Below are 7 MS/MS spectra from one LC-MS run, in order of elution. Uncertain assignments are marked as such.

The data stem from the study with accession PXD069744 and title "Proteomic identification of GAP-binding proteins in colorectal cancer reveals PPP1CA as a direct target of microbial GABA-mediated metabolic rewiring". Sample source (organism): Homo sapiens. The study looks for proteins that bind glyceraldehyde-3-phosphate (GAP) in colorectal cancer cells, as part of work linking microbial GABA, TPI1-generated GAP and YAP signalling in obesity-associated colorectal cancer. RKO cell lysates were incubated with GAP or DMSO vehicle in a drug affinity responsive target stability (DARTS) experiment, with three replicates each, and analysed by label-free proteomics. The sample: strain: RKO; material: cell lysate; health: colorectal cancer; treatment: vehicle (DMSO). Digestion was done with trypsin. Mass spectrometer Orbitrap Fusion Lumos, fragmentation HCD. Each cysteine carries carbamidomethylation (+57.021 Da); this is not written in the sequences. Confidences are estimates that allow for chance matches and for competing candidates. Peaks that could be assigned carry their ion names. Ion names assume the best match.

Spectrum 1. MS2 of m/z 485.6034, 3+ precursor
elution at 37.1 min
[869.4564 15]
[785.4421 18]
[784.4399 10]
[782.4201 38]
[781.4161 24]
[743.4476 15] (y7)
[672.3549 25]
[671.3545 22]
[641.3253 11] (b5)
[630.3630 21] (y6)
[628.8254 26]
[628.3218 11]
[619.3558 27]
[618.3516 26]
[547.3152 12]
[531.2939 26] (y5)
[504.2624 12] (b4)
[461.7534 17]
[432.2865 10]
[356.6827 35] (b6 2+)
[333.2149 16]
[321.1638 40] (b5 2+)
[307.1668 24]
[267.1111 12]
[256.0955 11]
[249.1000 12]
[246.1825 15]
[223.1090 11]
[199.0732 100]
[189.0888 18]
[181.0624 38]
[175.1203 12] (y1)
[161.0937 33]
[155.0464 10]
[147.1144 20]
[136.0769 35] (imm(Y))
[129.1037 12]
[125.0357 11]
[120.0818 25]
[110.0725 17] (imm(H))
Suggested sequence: RPYSHALVAGIDR
ID confidence: 99%
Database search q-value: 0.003
Cleavage: one end was not made by the enzyme

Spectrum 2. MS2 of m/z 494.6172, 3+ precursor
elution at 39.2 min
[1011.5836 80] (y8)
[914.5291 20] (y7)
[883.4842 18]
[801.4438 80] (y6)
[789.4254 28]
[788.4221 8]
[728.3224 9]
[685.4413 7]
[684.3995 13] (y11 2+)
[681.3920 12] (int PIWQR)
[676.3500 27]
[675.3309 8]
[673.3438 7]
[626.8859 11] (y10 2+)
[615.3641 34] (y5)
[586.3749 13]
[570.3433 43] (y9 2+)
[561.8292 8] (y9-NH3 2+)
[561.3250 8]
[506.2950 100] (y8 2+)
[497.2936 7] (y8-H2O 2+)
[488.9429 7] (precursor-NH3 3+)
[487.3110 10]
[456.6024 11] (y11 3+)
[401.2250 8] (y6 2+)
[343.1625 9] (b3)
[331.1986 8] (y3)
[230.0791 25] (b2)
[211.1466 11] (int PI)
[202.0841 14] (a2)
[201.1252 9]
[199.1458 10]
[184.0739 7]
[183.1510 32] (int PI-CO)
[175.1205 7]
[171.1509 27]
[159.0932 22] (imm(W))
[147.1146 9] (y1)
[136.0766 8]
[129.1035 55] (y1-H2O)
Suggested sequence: NDIKPIWQRPSK
ID confidence: 99%
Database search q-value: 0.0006
Cleavage: one end was not made by the enzyme

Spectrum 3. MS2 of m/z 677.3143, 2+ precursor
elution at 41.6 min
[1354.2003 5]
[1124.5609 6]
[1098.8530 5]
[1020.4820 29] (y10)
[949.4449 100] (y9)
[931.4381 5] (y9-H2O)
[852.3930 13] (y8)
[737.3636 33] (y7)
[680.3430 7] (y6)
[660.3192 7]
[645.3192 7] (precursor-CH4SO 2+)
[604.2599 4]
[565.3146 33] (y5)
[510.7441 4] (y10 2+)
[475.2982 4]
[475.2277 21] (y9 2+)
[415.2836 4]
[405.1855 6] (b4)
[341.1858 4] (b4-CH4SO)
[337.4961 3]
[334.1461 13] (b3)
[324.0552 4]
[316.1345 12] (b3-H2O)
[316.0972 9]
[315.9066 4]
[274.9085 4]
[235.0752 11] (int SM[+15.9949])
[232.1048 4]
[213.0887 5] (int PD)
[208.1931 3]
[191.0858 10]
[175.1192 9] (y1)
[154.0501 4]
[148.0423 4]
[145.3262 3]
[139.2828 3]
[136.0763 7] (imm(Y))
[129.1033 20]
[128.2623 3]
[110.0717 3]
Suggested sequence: VSM[+15.9949]APDGN[+0.9840]GGLYR
ID confidence: 99%
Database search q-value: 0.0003

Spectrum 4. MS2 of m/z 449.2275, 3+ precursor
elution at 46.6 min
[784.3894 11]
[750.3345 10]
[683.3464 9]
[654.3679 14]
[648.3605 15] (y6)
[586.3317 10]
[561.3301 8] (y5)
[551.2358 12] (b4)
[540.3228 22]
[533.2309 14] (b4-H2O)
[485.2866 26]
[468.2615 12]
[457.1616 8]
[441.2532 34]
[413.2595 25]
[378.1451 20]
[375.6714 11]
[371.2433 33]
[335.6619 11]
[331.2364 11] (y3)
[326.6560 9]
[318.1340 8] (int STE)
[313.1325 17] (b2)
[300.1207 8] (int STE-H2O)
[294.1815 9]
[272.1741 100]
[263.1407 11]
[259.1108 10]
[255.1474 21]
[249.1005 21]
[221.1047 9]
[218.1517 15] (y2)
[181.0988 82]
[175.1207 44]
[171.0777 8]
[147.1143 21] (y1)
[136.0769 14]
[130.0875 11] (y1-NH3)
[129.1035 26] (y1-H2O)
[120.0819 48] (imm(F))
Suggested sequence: [+27.9949]-FHHTFSTEIAK
ID confidence: 80%

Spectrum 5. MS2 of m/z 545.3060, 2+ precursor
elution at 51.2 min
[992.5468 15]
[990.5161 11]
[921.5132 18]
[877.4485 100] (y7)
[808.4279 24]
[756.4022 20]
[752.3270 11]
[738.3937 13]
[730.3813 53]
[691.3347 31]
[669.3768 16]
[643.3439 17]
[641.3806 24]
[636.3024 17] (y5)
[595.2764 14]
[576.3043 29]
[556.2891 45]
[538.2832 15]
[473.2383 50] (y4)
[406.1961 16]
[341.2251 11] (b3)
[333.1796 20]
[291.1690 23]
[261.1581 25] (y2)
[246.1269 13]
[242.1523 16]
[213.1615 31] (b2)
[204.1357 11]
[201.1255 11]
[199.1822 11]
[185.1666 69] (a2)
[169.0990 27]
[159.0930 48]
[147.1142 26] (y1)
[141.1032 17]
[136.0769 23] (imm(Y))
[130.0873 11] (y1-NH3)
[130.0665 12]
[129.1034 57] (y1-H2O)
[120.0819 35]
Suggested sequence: VLQLYPN[+0.9840]NK
ID confidence: 90%
Not ruled out: VLQLYPNN[+0.9840]K (prob. 5%)
Localization is not certain.
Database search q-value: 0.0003

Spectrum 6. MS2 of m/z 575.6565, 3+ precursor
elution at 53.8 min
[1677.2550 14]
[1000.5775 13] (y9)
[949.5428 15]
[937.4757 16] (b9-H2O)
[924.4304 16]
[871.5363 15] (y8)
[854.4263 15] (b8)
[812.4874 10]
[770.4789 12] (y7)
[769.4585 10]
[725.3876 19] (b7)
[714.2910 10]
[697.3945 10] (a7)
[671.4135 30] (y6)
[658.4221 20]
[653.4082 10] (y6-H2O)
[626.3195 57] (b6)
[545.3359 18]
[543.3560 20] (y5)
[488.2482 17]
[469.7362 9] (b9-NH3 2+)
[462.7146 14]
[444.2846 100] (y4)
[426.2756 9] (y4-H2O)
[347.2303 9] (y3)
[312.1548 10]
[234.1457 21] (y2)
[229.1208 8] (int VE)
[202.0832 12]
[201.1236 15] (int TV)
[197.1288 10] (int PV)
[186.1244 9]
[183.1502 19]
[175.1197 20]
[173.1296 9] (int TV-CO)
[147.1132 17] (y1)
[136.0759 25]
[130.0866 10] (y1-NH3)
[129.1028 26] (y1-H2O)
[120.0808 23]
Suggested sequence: KEN[+0.9840]GPVVETVQVPLSK
ID confidence: 95%
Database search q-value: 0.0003

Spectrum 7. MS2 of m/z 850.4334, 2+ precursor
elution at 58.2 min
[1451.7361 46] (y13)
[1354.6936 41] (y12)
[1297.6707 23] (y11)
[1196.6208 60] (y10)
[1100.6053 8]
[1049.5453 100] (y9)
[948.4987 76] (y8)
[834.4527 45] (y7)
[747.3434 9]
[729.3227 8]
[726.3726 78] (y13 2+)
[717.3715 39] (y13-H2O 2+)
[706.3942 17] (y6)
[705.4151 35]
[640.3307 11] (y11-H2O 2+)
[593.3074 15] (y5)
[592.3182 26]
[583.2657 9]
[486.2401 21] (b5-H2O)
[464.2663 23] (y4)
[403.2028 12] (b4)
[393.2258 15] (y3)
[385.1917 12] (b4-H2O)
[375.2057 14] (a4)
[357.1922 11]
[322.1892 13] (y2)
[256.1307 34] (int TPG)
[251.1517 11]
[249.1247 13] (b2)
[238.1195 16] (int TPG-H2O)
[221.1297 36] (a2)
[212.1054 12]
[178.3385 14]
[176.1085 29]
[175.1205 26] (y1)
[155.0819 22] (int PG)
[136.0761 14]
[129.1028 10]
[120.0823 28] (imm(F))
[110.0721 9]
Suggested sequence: FTPGTFTNQIQ[+0.9840]AAFR
ID confidence: 80%
Not ruled out: FTPGTFTNQ[+0.9840]IQAAFR (prob. 15%)
Localization is not certain.